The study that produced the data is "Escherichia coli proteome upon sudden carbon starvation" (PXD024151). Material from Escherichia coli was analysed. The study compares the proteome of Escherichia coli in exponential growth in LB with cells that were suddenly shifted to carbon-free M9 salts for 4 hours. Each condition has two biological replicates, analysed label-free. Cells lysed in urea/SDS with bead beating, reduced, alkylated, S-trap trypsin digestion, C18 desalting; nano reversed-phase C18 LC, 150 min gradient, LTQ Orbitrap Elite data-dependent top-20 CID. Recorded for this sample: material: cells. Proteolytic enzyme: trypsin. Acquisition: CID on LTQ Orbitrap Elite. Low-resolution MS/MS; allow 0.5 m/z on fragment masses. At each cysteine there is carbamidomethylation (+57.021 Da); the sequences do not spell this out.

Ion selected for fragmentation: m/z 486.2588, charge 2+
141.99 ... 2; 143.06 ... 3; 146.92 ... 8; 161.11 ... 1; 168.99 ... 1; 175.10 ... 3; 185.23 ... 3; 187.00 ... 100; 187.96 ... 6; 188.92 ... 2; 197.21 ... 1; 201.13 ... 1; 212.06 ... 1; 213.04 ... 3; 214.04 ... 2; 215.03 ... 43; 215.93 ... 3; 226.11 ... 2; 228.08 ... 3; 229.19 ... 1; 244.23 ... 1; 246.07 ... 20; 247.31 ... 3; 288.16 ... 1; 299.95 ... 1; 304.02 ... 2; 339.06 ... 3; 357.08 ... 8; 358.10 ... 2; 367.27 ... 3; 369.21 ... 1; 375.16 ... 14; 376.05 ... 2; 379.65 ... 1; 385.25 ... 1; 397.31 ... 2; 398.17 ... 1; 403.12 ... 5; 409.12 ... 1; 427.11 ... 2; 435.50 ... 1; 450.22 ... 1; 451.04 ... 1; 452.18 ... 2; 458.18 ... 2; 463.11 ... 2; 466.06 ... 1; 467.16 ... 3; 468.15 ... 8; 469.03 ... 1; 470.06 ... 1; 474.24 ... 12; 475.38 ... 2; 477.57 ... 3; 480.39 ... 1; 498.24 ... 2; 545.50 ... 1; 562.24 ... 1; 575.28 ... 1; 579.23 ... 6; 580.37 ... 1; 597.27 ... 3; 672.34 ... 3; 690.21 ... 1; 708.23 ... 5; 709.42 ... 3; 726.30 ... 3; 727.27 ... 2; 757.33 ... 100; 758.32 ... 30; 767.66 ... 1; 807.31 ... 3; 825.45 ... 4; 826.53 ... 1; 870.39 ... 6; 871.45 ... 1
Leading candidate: TLN[-17.0265]DAVEVK (confidence 0.75)
Precursor neutral mass: 970.503 Da
Interpreted peaks:
* 146.92 = y(1)+ +K
* 246.07 = y(2)+ +V
* 375.16 = y(3)+ +E
* 474.24 = y(4)+ +V
* 757.33 = y(7)+ +N[-17.0265]DA
* 870.39 = y(8)+ +L
* 215.03 = b(2)+ +TL
* 597.27 = b(6)+
* 726.30 = b(7)+ +E
* 825.45 = b(8)+ +V
* 228.08 = y(2)-H2O+
* 357.08 = y(3)-H2O+
* 579.23 = b(6)-H2O+
* 708.23 = b(7)-H2O+
* 807.31 = b(8)-H2O+
* 187.00 = a(2)+
* 376.05 = y(3)+ iso1
* 475.38 = y(4)+ iso1
* 580.37 = b(6)-H2O+ iso1
* 709.42 = b(7)-H2O+ iso1
* 727.27 = b(7)+ iso1
* 758.32 = y(7)+ iso1
* 826.53 = b(8)+ iso1
* 871.45 = y(8)+ iso1